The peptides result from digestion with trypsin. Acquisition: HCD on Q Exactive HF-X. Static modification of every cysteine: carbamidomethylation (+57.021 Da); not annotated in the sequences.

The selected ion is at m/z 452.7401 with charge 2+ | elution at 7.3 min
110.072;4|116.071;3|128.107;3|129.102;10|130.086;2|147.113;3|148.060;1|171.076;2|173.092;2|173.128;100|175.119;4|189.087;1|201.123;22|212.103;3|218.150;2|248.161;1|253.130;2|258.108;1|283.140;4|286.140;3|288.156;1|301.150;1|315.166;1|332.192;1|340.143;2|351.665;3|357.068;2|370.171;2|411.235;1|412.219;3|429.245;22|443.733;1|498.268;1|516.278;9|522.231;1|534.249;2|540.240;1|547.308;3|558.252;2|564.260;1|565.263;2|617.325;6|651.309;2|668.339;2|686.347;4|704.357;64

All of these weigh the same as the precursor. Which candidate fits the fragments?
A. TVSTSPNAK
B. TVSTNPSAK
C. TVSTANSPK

A: TVSTSPNAK.

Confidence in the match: 0.99
Peak annotations:
129.102 → y1-H2O
130.086 → y1-NH3
147.113 → y1
171.076 → internal ST-H2O
173.128 → a2
189.087 → internal ST
201.123 → b2
212.103 → internal PN
218.150 → y2
283.140 → internal PNA
286.140 → internal TSP
288.156 → b3
315.166 → y3-NH3
332.192 → y3
370.171 → internal SPNA
411.235 → y4-H2O
412.219 → y4-NH3
429.245 → y4
443.733 → precursor-H2O++
498.268 → y5-H2O
516.278 → y5
617.325 → y6
686.347 → y7-H2O
704.357 → y7